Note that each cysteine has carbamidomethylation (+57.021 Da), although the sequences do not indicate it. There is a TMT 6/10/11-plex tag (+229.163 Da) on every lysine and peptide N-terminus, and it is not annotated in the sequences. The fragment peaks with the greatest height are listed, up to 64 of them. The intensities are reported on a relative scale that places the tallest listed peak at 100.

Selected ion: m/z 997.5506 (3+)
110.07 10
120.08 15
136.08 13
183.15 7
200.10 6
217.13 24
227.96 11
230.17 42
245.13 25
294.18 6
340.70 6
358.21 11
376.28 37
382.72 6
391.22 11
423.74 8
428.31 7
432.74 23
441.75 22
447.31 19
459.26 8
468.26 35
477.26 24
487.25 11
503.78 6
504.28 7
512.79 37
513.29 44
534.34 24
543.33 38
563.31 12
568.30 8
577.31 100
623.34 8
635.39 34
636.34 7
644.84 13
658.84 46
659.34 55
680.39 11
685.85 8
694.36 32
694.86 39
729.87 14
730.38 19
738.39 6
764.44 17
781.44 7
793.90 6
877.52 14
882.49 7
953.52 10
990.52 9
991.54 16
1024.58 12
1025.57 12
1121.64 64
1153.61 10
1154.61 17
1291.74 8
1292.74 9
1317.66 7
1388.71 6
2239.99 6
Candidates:
1. VVDHTTAAEYAAQLGIPFLETSAK, 99%
Molecular formula: C130[13C]8H218N30[15N]2O41 | Error: +4.5 ppm | Matched intensity: 86% | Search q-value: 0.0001 | Source protein: FI01544p (Rab1, O18332) | Residues: 133-156 | Taxon: Drosophila melanogaster
Fragment ions:
* 110.07 = imm(H)
* 120.08 = imm(F)
* 136.08 = imm(Y)
* 200.10 = int(AQ)
* 217.13 = int(PF-CO)
* 230.17 = tag ion
* 245.13 = int(PF)
* 340.70 = b4²⁺
* 358.21 = int(IPF)
* 376.28 = y1
* 382.72 = y5²⁺
* 391.22 = b5²⁺
* 428.31 = b2
* 432.74 = b6-H2O²⁺
* 441.75 = b6²⁺
* 447.31 = y2
* 468.26 = b7-H2O²⁺
* 477.26 = b7²⁺
* 487.25 = int(PFLE)
* 503.78 = b8-H2O²⁺
* 504.28 = y7-NH3²⁺
* 512.79 = b8²⁺
* 513.29 = b8²⁺ 13C
* 534.34 = y3
* 543.33 = b3
* 568.30 = b9-H2O²⁺
* 577.31 = b9²⁺
* 635.39 = y4
* 658.84 = b10²⁺
* 659.34 = b10²⁺ 13C
* 680.39 = b4
* 694.36 = b11²⁺
* 694.86 = b11²⁺ 13C
* 729.87 = b12²⁺
* 730.38 = b12²⁺ 13C
* 764.44 = y5
* 781.44 = b5
* 793.90 = b13²⁺
* 877.52 = y6
* 882.49 = b6
* 953.52 = b7
* 991.54 = parent-H2O³⁺
* 1121.64 = y8
* 1153.61 = b9
* 1291.74 = y10
* 1292.74 = y10 13C

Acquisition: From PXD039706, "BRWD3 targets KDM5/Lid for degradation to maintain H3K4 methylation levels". Sample source (organism): Drosophila melanogaster. Sample details: material: embryos; time: 18-24 h after egg laying; extract: anti-HA immunoprecipitation; mixed conditions: BRWD3-HA IP and Oregon-R control IP, 3 replicates each. Proteolysis was carried out with trypsin. Instrument used: Orbitrap Fusion. Fragmentation used: HCD.